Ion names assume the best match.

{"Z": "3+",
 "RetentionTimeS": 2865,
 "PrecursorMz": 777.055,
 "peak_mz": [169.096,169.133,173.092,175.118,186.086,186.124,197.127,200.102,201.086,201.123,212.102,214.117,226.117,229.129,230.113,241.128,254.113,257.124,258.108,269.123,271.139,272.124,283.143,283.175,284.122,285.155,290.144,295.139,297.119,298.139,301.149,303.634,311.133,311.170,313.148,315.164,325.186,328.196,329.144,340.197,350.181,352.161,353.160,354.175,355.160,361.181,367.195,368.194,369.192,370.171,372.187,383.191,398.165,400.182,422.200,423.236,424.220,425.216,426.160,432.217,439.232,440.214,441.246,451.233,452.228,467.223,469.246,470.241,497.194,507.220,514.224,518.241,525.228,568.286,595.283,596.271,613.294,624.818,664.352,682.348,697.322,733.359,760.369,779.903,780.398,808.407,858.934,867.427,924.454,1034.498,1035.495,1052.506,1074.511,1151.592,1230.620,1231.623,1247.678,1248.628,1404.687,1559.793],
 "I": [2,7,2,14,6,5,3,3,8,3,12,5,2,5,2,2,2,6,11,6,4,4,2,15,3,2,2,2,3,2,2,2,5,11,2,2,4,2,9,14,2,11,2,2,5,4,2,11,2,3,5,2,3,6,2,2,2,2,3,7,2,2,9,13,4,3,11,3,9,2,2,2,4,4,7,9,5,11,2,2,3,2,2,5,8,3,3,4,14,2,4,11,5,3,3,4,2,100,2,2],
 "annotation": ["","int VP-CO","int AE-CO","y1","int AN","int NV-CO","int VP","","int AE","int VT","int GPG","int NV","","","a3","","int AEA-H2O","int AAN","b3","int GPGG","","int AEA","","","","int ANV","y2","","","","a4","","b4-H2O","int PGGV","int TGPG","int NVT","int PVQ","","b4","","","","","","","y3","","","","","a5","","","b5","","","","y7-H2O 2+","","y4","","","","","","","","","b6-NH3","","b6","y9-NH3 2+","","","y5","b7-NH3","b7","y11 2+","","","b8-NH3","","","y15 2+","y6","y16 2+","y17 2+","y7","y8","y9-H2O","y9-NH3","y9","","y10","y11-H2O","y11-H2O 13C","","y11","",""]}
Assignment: GAEAANVTGPGGVPVQGSK[Carbamidomethyl]YAADR - moderate, 75%; else anything else - very low, 25%
Measured neutral mass: 2328.143 Da

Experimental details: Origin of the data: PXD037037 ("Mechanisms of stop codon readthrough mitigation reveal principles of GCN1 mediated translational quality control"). Species in the dataset: Caenorhabditis elegans and Homo sapiens. Digestion protease: trypsin. Instrument and fragmentation method: Q Exactive HF, HCD.